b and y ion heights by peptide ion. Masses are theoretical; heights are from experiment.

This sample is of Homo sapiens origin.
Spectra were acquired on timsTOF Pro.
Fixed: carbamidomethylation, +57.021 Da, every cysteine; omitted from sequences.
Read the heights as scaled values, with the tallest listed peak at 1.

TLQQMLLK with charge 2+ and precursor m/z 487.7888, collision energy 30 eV
	373.2809 = 0.418 y(3)
	504.3214 = 0.625 y(4)
	632.3800 = 0.663 y(5)
	760.4386 = 1.000 y(6)
	873.5226 = 0.516 y(7)

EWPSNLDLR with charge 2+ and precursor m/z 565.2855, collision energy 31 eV
	288.2030 = 0.216 y(2)
	403.2299 = 0.384 y(3)
	630.3569 = 0.357 y(5)
	717.3890 = 1.000 y(6)
	814.4418 = 0.989 y(7)
	1000.5211 = 0.384 y(8)

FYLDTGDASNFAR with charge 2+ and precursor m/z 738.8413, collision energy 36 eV
	311.1390 = 0.574 b(2)
	424.2231 = 0.639 b(3)
	594.2994 = 0.586 y(5)
	640.2977 = 0.343 b(5)
	665.3365 = 0.308 y(6)
	697.3192 = 0.053 b(6)
	780.3635 = 0.444 y(7)
	837.3849 = 1.000 y(8)
	938.4326 = 0.432 y(9)
	1053.4596 = 0.367 y(10)
	1166.5437 = 0.130 y(11)

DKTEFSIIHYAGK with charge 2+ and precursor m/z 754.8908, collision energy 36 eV
	244.1292 = 0.658 b(2)
	275.1714 = 0.393 y(3)
	345.1768 = 0.571 b(3)
	438.2347 = 0.750 y(4)
	474.2195 = 0.342 b(4)
	575.2936 = 0.577 y(5)
	621.2878 = 0.454 b(5)
	688.3777 = 1.000 y(6)
	708.3199 = 0.311 b(6)
	801.4617 = 0.439 y(7)
	821.4039 = 0.255 b(7)
	888.4938 = 0.469 y(8)
	934.4880 = 0.444 b(8)
	1035.5621 = 0.515 y(9)
	1071.5470 = 0.725 b(9)
	1164.6047 = 0.332 y(10)
	1234.6102 = 0.362 b(10)
	1265.6525 = 0.347 y(11)
	1305.6473 = 0.322 b(11)

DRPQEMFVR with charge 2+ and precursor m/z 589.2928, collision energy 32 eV
	421.2558 = 1.000 y(3)
	552.2963 = 0.699 y(4)
	626.2892 = 0.789 b(5)
	681.3389 = 0.431 y(5)
	757.3298 = 0.642 b(6)
	809.3975 = 0.480 y(6)
	904.3982 = 0.683 b(7)
	906.4502 = 0.504 y(7)

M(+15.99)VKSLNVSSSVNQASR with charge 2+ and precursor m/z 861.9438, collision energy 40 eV
	375.2061 = 0.408 b(3)
	462.2381 = 0.046 b(4)
	575.2896 = 1.000 y(5)
	575.3221 = 0.895 b(5)
	674.3580 = 0.385 y(6)
	848.4221 = 0.257 y(8)
	962.4976 = 0.303 b(9)
	1148.5654 = 0.188 y(11)
	1148.5980 = 0.179 b(11)
	1476.7765 = 0.083 y(14)

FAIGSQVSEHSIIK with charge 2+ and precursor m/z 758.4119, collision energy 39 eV
	373.2809 = 0.936 y(3)
	389.2183 = 0.521 b(4)
	460.3130 = 0.329 y(4)
	476.2504 = 0.650 b(5)
	703.3774 = 0.150 b(7)
	813.4465 = 0.914 y(7)
	912.5149 = 1.000 y(8)
	1040.5735 = 0.779 y(9)
	1127.6055 = 0.729 y(10)
	1184.6270 = 0.271 y(11)

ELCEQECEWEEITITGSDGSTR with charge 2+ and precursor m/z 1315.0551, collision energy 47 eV
	622.2791 = 0.747 y(6)
	679.3005 = 1.000 y(7)
	780.3483 = 0.782 y(8)
	893.4323 = 0.540 y(9)
	949.3390 = 0.828 b(7)
	994.4800 = 0.667 y(10)
	1078.3816 = 0.678 b(8)
	1236.6067 = 0.609 y(12)
	1264.4609 = 0.103 b(9)
	1635.6301 = 0.575 b(12)